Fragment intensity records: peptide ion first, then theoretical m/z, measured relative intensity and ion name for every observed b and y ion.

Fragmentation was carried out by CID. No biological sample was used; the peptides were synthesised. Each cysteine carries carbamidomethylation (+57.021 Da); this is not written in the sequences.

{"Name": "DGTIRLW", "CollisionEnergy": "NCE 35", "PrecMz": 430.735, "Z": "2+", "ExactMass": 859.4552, "ions": [[173.0557, 10, "b2"], [205.0972, 59, "y1"], [272.1479, 1, "b5++"], [274.1034, 57, "b3"], [294.1868, 3, "y4++"], [318.1812, 20, "y2"], [328.6899, 8, "b6++"], [344.7107, 22, "y5++"], [373.2214, 6, "y6++"], [387.1874, 24, "b4"], [474.2823, 73, "y3"], [543.2885, 52, "b5"], [587.3664, 100, "y4"], [656.3726, 61, "b6"], [688.4141, 17, "y5"]]}

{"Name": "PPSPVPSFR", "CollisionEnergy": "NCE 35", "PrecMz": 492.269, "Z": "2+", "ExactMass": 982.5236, "ions": [[175.1190, 4, "y1"], [195.1128, 12, "b2"], [253.6397, 3, "y4++"], [282.1448, 19, "b3"], [303.1739, 2, "y5++"], [351.7003, 37, "y6++"], [395.2163, 12, "y7++"], [409.2194, 2, "y3"], [443.7427, 93, "y8++"], [478.2660, 13, "b5"], [506.2722, 82, "y4"], [605.3406, 8, "y5"], [662.3508, 2, "b7"], [702.3933, 100, "y6"], [789.4254, 49, "y7"], [809.4192, 5, "b8"], [886.4781, 38, "y8"]]}

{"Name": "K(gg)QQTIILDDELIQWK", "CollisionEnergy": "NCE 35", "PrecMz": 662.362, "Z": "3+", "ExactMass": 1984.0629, "ions": [[333.1921, 43, "y2"], [344.2130, 3, "y5++"], [357.2007, 3, "b5++"], [371.2037, 3, "b2"], [413.7427, 15, "b6++"], [461.2507, 85, "y3"], [466.2478, 2, "y7++"], [470.2847, 19, "b7++"], [499.2623, 3, "b3"], [523.7613, 2, "y8++"], [527.7982, 8, "b8++"], [574.3348, 69, "y4"], [580.3033, 15, "y9++"], [585.3117, 12, "b9++"], [600.3100, 5, "b4"], [636.8453, 13, "y10++"], [649.8329, 21, "b10++"], [687.4188, 20, "y5"], [693.3874, 3, "y11++"], [706.3750, 91, "b11++"], [713.3940, 31, "b5"], [762.9171, 100, "b12++"], [807.9405, 1, "y13++"], [816.4614, 8, "y6"], [826.4781, 64, "b6"], [919.9860, 73, "b14++"], [931.4883, 12, "y7"], [939.5622, 8, "b7"], [1046.5153, 22, "y8"], [1054.5891, 3, "b8"], [1159.5994, 8, "y9"], [1169.6161, 2, "b9"], [1272.6835, 2, "y10"]]}

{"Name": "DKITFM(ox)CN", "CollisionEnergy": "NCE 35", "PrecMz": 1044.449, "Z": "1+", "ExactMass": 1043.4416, "ions": [[293.0914, 2, "y2"], [357.2133, 3, "b3"], [440.1268, 29, "y3"], [458.2609, 6, "b4"], [587.1953, 31, "y4"], [605.3293, 51, "b5"], [688.2429, 100, "y5"], [752.3647, 34, "b6"], [801.3270, 30, "y6"], [912.3954, 61, "b7"], [929.4219, 58, "y7"]]}

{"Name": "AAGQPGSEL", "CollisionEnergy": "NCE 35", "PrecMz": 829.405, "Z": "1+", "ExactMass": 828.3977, "ions": [[502.2508, 100, "y5"], [569.2678, 3, "b7"], [630.3093, 2, "y6"], [687.3308, 3, "y7"], [698.3104, 17, "b8"]]}

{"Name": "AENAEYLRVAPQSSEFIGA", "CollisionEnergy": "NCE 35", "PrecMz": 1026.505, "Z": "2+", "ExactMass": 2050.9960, "ions": [[407.2289, 1, "y4"], [536.2715, 1, "y5"], [678.2729, 1, "b6"], [710.3356, 1, "y7"], [791.3570, 3, "b7"], [823.3945, 4, "b15++"], [896.9286, 21, "b16++"], [935.4469, 82, "y9"], [947.4581, 8, "b8"], [953.4707, 54, "b17++"], [981.9814, 15, "b18++"], [1006.4840, 11, "y10"], [1046.5265, 17, "b9"], [1105.5524, 2, "y11"], [1117.5636, 100, "b10"], [1214.6165, 1, "b11"], [1261.6536, 5, "y12"], [1342.6750, 6, "b12"], [1374.7375, 3, "y13"], [1429.7070, 4, "b13"], [1516.7390, 3, "b14"], [1537.8009, 2, "y14"], [1645.7816, 6, "b15"], [1792.8501, 2, "b16"]]}

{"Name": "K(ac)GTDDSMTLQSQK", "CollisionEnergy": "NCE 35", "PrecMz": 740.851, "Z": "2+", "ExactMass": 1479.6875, "ions": [[228.1343, 18, "b2"], [275.1714, 5, "y2"], [329.1819, 21, "b3"], [362.2034, 73, "y3"], [389.1578, 2, "b7++"], [444.2089, 28, "b4"], [461.7368, 1, "y8++"], [490.2620, 65, "y4"], [496.2237, 2, "b9++"], [559.2358, 50, "b5"], [560.2530, 3, "b10++"], [576.7637, 1, "y10++"], [603.3461, 58, "y5"], [603.7690, 5, "b11++"], [627.2875, 3, "y11++"], [646.2679, 9, "b6"], [667.7983, 2, "b12++"], [704.3937, 93, "y6"], [777.3083, 14, "b7"], [835.4342, 41, "y7"], [878.3560, 15, "b8"], [922.4662, 100, "y8"], [991.4401, 21, "b9"], [1037.4932, 74, "y9"], [1119.4987, 48, "b10"], [1152.5201, 45, "y10"], [1206.5306, 8, "b11"], [1253.5677, 39, "y11"], [1310.5892, 17, "y12"], [1334.5892, 14, "b12"]]}

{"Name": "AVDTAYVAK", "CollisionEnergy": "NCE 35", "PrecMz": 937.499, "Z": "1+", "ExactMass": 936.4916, "ions": [[286.1397, 3, "b3"], [317.2183, 15, "y3"], [387.1874, 8, "b4"], [458.2245, 20, "b5"], [480.2816, 36, "y4"], [551.3188, 12, "y5"], [621.2878, 100, "b6"], [652.3665, 79, "y6"], [720.3563, 48, "b7"], [767.3934, 21, "y7"], [791.3934, 19, "b8"], [866.4618, 1, "y8"]]}

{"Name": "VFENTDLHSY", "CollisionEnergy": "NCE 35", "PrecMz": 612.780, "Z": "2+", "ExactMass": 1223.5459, "ions": [[182.0812, 5, "y1"], [247.1441, 41, "b2"], [269.1132, 7, "y2"], [376.1867, 13, "b3"], [406.1721, 22, "y3"], [478.7273, 3, "b8++"], [490.2296, 13, "b4"], [519.2562, 19, "y4"], [522.2433, 63, "b9++"], [563.2460, 22, "y9++"], [591.2773, 11, "b5"], [634.2831, 21, "y5"], [706.3043, 9, "b6"], [735.3308, 21, "y6"], [819.3883, 6, "b7"], [849.3737, 50, "y7"], [956.4472, 10, "b8"], [978.4163, 100, "y8"], [1043.4792, 14, "b9"], [1125.4847, 8, "y9"]]}

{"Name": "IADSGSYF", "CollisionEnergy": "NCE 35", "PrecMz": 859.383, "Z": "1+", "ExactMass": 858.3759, "ions": [[300.1554, 2, "b3"], [329.1496, 5, "y2"], [387.1874, 2, "b4"], [416.1816, 2, "y3"], [444.2089, 3, "b5"], [473.2031, 1, "y4"], [531.2409, 10, "b6"], [560.2351, 7, "y5"], [675.2620, 13, "y6"], [694.3043, 100, "b7"], [746.2991, 5, "y7"]]}

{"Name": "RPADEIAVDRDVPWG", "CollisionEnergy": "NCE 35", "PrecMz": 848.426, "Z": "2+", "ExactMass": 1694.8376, "ions": [[254.1611, 9, "b2"], [262.1186, 3, "y2"], [325.1983, 3, "b3"], [359.1714, 12, "y3"], [422.7010, 6, "y7++"], [440.2252, 53, "b4"], [458.2398, 21, "y4"], [472.2352, 3, "y8++"], [562.2964, 15, "b10++"], [569.2678, 18, "b5"], [573.2667, 3, "y5"], [619.8098, 100, "b11++"], [628.8171, 9, "y11++"], [669.3441, 32, "b12++"], [682.3519, 9, "b6"], [686.3306, 6, "y12++"], [717.8704, 12, "b13++"], [721.8492, 3, "y13++"], [729.3679, 85, "y6"], [753.3890, 15, "b7"], [770.3755, 3, "y14++"], [810.9101, 32, "b14++"], [943.4632, 6, "y8"], [967.4843, 85, "b9"], [1014.5003, 6, "y9"], [1127.5844, 18, "y10"], [1238.6124, 24, "b11"], [1256.6270, 79, "y11"], [1371.6539, 12, "y12"], [1442.6910, 24, "y13"], [1539.7438, 15, "y14"]]}

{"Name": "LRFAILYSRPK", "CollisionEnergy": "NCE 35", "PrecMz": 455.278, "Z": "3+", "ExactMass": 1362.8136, "ions": [[147.1128, 2, "y1"], [244.1656, 8, "y2"], [301.1947, 5, "b5++"], [325.6847, 40, "y5++"], [357.7367, 11, "b6++"], [382.2267, 29, "y6++"], [400.2667, 7, "y3"], [417.2609, 2, "b3"], [438.7687, 2, "y7++"], [439.2683, 5, "b7++"], [474.2873, 1, "y8++"], [487.2987, 66, "y4"], [488.2980, 39, "b4"], [547.8215, 2, "y9++"], [560.8349, 20, "b9++"], [601.3820, 99, "b5"], [609.3613, 2, "b10++"], [625.8720, 1, "y10++"], [650.3621, 100, "y5"], [714.4661, 44, "b6"], [763.4461, 17, "y6"], [877.5294, 1, "b7"]]}

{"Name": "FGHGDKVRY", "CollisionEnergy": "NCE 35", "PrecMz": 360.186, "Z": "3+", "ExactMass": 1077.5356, "ions": [[182.0812, 3, "y1"], [205.0972, 6, "b2"], [219.1290, 3, "y3++"], [257.6059, 2, "b5++"], [283.1765, 14, "y4++"], [321.6534, 4, "b6++"], [338.1823, 6, "y2"], [340.6899, 2, "y5++"], [342.1561, 5, "b3"], [369.2007, 8, "y6++"], [371.1876, 2, "b7++"], [437.2507, 44, "y3"], [449.2381, 22, "b8++"], [466.2408, 100, "y8++"], [514.2045, 8, "b5"], [565.3456, 2, "y4"], [642.2994, 1, "b6"], [737.3940, 2, "y6"]]}

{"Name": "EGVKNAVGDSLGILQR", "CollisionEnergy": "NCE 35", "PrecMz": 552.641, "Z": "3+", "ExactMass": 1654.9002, "ions": [[175.1190, 3, "y1"], [265.1765, 2, "y4++"], [286.1397, 2, "b3"], [303.1775, 17, "y2"], [350.2292, 3, "y6++"], [393.7452, 2, "y7++"], [416.2616, 37, "y3"], [435.7194, 2, "b9++"], [451.2587, 1, "y8++"], [479.2354, 12, "b10++"], [528.2776, 2, "b5"], [529.3456, 18, "y4"], [535.7775, 54, "b11++"], [564.2882, 6, "b12++"], [564.8222, 3, "y11++"], [586.3671, 100, "y5"], [599.3148, 2, "b6"], [620.8303, 30, "b13++"], [621.8437, 3, "y12++"], [677.3723, 22, "b14++"], [685.8912, 1, "y13++"], [698.3832, 6, "b7"], [699.4512, 8, "y6"], [735.4254, 2, "y14++"], [741.4016, 17, "b15++"], [755.4046, 2, "b8"], [786.4832, 3, "y7"], [870.4316, 1, "b9"], [957.4636, 4, "b10"], [958.5316, 6, "y9"]]}